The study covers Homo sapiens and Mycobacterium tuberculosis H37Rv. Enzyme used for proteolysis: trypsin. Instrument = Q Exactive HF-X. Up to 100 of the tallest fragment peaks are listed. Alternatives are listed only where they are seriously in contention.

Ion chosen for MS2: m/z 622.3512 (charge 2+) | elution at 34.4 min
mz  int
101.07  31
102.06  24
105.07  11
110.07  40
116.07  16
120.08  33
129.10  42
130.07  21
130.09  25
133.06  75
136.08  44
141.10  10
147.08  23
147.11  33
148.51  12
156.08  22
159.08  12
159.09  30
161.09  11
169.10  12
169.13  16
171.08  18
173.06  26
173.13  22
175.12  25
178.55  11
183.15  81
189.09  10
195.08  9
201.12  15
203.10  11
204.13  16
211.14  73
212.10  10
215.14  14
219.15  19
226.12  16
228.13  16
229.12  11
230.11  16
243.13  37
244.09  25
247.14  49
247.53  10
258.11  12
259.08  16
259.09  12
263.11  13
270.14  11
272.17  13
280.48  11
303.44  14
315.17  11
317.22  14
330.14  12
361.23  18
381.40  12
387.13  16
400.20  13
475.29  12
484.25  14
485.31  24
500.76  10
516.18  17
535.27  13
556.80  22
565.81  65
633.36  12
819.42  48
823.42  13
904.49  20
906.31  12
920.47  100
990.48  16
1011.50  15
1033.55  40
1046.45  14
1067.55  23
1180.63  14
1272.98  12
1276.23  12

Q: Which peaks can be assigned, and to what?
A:
- 147.11: y1
- 204.13: y2
- 317.22: y3
- 475.29: y5
- 633.36: y7
- 819.42: y9
- 920.47: y10
- 1033.55: y11
- 565.81: y12(2+)
- 211.14: b2
- 129.10: y1-H2O
- 130.09: y1-NH3
- 556.80: y12-H2O(2+)
- 183.15: a2
- 228.13: int GLG
- 244.09: int GEG
- 102.06: immonium E

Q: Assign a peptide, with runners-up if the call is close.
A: LPLTGEGTTGLGK [firm]

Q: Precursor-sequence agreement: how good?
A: Error in ppm: +4.7 (calculated m/z 622.3483).